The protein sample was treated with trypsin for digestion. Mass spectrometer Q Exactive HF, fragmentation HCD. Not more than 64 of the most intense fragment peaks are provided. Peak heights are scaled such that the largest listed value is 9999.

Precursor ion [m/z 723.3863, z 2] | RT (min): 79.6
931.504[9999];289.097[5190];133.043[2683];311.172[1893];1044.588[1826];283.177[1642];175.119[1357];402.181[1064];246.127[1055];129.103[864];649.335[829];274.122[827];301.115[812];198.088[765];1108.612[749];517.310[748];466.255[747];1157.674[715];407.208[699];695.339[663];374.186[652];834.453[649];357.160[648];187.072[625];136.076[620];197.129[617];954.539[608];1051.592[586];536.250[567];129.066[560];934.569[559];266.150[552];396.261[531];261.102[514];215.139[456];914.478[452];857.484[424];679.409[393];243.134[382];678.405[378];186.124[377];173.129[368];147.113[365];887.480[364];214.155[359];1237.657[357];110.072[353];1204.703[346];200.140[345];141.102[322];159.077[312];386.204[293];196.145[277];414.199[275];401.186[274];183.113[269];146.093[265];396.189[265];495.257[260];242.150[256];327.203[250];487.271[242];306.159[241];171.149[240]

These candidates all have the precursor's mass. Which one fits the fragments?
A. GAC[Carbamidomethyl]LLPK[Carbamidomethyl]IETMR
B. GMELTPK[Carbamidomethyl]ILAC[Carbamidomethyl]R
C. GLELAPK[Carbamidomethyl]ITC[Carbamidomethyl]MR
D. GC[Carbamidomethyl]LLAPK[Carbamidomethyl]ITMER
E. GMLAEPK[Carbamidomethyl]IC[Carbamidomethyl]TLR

A (GAC[Carbamidomethyl]LLPK[Carbamidomethyl]IETMR).

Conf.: 0.90
Assignments: 129.066 -> b2+ | 133.043 -> Imm-C(cam) | 175.119 -> y1+ | 215.139 -> IE-CO internal | 243.134 -> IE internal | 246.127 -> C[Carbamidomethyl]L-CO internal | 261.102 -> a3+ | 274.122 -> C[Carbamidomethyl]L internal | 283.177 -> PK[Carbamidomethyl] internal | 289.097 -> b3+ | 306.159 -> y2+ | 374.186 -> a4+ | 396.261 -> LPK[Carbamidomethyl] internal | 402.181 -> b4+ | 407.208 -> y3+ | 466.255 -> y7++ | 536.250 -> y4+ | 649.335 -> y5+ | 834.453 -> y6+ | 914.478 -> y7-NH3+ | 931.504 -> y7+ | 1044.588 -> y8+ | 1157.674 -> y9+